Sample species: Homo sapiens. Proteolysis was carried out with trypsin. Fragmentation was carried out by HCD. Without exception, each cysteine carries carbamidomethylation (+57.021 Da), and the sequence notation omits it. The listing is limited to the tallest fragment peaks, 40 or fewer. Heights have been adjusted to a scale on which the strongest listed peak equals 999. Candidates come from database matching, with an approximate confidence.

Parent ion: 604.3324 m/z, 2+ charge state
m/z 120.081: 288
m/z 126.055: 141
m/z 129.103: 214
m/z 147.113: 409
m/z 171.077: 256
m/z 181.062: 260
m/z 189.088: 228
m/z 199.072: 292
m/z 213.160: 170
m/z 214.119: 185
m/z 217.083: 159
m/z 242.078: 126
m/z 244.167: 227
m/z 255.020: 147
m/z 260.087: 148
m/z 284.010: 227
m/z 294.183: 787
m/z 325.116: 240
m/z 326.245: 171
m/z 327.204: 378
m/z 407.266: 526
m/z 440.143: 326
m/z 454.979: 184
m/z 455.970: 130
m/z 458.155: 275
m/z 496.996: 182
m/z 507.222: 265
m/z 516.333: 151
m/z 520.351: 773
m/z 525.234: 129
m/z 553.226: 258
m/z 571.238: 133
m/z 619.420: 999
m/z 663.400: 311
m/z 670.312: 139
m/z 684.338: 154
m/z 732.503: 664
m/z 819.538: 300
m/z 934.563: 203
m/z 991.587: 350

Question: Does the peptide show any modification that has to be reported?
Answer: Yes. Reportable: deamidation on N4.

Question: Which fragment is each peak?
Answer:
* 120.081 = imm(F)
* 129.103 = y1-18
* 147.113 = y1
* 189.088 = a2
* 199.072 = b2-18
* 213.160 = IV internal
* 217.083 = b2
* 242.078 = SGN(deam)-18 internal
* 260.087 = SGN(deam) internal
* 294.183 = y2
* 326.245 = IVL internal
* 407.266 = y3
* 458.155 = b5-18
* 520.351 = y4
* 571.238 = b6-18
* 619.420 = y5
* 670.312 = b7-18
* 732.503 = y6
* 819.538 = y7
* 934.563 = y8
* 991.587 = y9

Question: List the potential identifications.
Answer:
- ESGN(deam)SIVLLFK (99%)

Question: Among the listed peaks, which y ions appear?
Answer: y1, y2, y3, y4, y5, y6, y7, y8 and y9.